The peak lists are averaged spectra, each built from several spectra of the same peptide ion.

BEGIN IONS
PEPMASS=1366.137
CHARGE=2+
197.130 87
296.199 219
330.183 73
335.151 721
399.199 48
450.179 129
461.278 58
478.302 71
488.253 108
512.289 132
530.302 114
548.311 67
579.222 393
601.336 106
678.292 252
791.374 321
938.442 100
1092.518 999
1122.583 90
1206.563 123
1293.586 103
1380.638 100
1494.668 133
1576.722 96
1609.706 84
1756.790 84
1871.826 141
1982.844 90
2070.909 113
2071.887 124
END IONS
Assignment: ITVFSLAQDFDNSSNPGFLVEDC(+57.02)R
Estimated confidence: high, 99%
Modifications: carbamidomethylation on C23 | Elemental formula: C119H179N31O41S | Calculated monoisotopic mass: 2730.2595 Da | Matched intensity: 88% | Backbone bonds with an ion: 17 of 23 | Taxon: Escherichia coli
Ion assignments: 197.130 (b2-H2O) | 296.199 (b3-H2O) | 335.151 (y2) | 450.179 (y3) | 461.278 (b4) | 530.302 (b5-H2O) | 548.311 (b5) | 579.222 (y4) | 678.292 (y5) | 791.374 (y6) | 938.442 (y7) | 1092.518 (y9) | 1122.583 (b10) | 1206.563 (y10) | 1293.586 (y11) | 1380.638 (y12) | 1494.668 (y13) | 1609.706 (y14) | 1756.790 (y15) | 1871.826 (y16) | 1982.844 (y17-NH3) | 2070.909 (y18) | 2071.887 (y18 iso1)

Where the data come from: Biological source: Escherichia coli. Note that fragmentation was by HCD.